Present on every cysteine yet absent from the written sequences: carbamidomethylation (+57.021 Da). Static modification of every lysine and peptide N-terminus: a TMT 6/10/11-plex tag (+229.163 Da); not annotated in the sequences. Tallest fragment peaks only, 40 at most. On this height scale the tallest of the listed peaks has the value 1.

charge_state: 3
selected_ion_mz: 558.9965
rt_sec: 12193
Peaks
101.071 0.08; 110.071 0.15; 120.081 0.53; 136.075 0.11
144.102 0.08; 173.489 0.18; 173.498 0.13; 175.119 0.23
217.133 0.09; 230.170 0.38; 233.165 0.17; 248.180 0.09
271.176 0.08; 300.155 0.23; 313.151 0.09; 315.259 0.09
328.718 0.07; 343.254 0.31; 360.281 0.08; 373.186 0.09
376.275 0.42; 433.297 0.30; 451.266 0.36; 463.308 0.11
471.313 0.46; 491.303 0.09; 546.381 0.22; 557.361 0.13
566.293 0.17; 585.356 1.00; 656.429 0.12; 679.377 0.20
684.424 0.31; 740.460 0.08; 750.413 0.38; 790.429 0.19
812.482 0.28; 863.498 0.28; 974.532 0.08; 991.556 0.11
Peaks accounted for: imm Q = 101.071; imm Y = 136.075; y1 = 175.119; cleaved tag = 230.170; y2-NH3 = 271.176; int(ALD) = 300.155; a1 = 315.259; b1 = 343.254; y3 = 451.266; b2 = 471.313; a3 = 557.361; y4 = 566.293; b3 = 585.356; a4 = 656.429; y5 = 679.377; b4 = 684.424; y6 = 750.413; b5 = 812.482; y7 = 863.498; y8-NH3 = 974.532; y8 = 991.556
Peptide candidates: {"LQNVQIALDYLR": "99%"}
Modified residues: only the fixed ones; Share of listed intensity explained: 63%; Backbone bonds with an ion: 10 of 11; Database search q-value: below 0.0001; Residues whose order the peaks leave open: Y10-L11

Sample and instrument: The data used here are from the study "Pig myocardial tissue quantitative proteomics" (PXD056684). The origin of the sample is Sus scrofa domesticus. Sample conditions: strain: Large White; material: myocardial tissue. Enzyme: trypsin. These are HCD spectra acquired on Orbitrap Fusion.